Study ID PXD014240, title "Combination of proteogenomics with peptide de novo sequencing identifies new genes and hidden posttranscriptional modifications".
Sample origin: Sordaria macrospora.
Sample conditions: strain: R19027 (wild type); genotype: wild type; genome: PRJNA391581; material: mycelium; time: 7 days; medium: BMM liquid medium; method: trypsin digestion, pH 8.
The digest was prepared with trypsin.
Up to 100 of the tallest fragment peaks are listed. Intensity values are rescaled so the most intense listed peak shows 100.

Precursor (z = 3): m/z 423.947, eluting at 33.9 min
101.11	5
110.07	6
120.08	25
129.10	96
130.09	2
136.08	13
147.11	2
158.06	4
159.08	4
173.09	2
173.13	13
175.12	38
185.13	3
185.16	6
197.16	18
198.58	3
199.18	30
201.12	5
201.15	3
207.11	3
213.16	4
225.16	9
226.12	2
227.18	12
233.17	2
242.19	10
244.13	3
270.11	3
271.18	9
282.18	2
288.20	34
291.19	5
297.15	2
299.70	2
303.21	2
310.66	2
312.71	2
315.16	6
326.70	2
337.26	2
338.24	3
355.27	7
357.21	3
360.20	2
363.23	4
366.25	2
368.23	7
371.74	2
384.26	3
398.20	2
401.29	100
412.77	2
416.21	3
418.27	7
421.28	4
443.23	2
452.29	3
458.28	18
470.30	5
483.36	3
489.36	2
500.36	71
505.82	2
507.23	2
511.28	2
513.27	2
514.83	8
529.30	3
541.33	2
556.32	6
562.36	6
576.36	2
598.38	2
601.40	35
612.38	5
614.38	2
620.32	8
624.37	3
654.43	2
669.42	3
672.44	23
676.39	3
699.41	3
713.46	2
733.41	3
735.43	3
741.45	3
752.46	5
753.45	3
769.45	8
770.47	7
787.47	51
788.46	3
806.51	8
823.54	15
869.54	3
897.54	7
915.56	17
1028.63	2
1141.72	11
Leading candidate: KLLKDATVLLR
ID confidence: 99%
Alternative assignments: n/a
PTMs: none | Monoisotopic mass: 1268.8180 Da | Matched intensity: 67% | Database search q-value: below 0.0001 | From protein: DNA ligase (SMACR_00082, A0A8S8ZKB7) | Location: 151-161 | Protein's organism: Sordaria macrospora | Residues the ladder does not order: none
Peaks accounted for: 175.12 y(1) | 288.20 y(2) | 401.29 y(3) | 201.15 y(3)(2+) | 500.36 y(4) | 601.40 y(5) | 672.44 y(6) | 787.47 y(7) | 915.56 y(8) | 458.28 y(8)(2+) | 1028.63 y(9) | 514.83 y(9)(2+) | 1141.72 y(10) | 242.19 b(2) | 355.27 b(3) | 483.36 b(4) | 598.38 b(5) | 299.70 b(5)(2+) | 669.42 b(6) | 770.47 b(7) | 869.54 b(8) | 271.18 y(2)-NH3 | 384.26 y(3)-NH3 | 654.43 y(6)-H2O | 769.45 y(7)-H2O | 897.54 y(8)-H2O | 505.82 y(9)-H2O(2+) | 562.36 y(10)-H2O(2+) | 225.16 b(2)-NH3 | 337.26 b(3)-H2O | 338.24 b(3)-NH3 | 291.19 b(5)-NH3(2+) | 326.70 b(6)-NH3(2+) | 752.46 b(7)-H2O | 753.45 b(7)-NH3 | 101.11 a(1) | 418.27 precursor-NH3(3+) | 173.09 AT internal | 173.13 TV-CO internal | 185.16 VL-CO internal | 199.18 LL-CO internal | 201.12 TV internal | 213.16 VL internal | 227.18 LL internal | 244.13 KD internal | 315.16 KDA internal | 357.21 LKD internal | 416.21 KDAT internal | 470.30 LLKD internal